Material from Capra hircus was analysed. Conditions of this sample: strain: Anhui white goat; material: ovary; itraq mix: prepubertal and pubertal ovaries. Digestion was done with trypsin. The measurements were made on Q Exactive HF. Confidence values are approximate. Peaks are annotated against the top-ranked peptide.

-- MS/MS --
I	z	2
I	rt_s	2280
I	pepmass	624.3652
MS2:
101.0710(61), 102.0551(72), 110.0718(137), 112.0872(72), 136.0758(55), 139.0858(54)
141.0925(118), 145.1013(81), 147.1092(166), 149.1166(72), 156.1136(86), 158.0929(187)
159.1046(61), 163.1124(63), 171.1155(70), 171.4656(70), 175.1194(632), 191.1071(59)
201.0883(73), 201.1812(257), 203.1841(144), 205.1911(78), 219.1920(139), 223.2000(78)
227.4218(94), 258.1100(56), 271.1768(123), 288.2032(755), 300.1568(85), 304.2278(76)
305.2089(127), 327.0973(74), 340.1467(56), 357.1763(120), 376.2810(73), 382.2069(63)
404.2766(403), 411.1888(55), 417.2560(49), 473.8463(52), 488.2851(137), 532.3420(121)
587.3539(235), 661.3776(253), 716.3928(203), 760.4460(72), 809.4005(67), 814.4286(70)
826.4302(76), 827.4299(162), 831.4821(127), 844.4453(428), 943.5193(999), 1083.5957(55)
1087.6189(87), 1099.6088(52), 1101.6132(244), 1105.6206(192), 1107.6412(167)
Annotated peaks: 175.1194 = y1 +R, 288.2032 = y2 +L, 488.2851 = y4 +AE, 587.3539 = y5 +V, 716.3928 = y6 +E, 844.4453 = y7 +Q, 404.2766 = b1 +(+304.21)-V, 532.3420 = b2 +Q, 661.3776 = b3 +E, 760.4460 = b4 +V, 831.4821 = b5 +A, 158.0929 = y1-NH3, 271.1768 = y2-NH3, 826.4302 = y7-H2O, 827.4299 = y7-NH3, 943.5193 = b6-NH3, 376.2810 = a1, 201.0883 = AE internal, 258.1100 = QE internal, 300.1568 = EVA internal, 357.1763 = QEV internal, 101.0710 = Imm-Q, 102.0551 = Imm-E, 112.0872 = Imm-R-NH3
Peptide matches:
1) (+304.21)-VQEVAELR (confidence 99%)
PTMs: an iTRAQ 8-plex tag on the N-terminus; Mass error: -2.4 ppm; Bond coverage: 7 of 7; Neutral mass: 1246.716 Da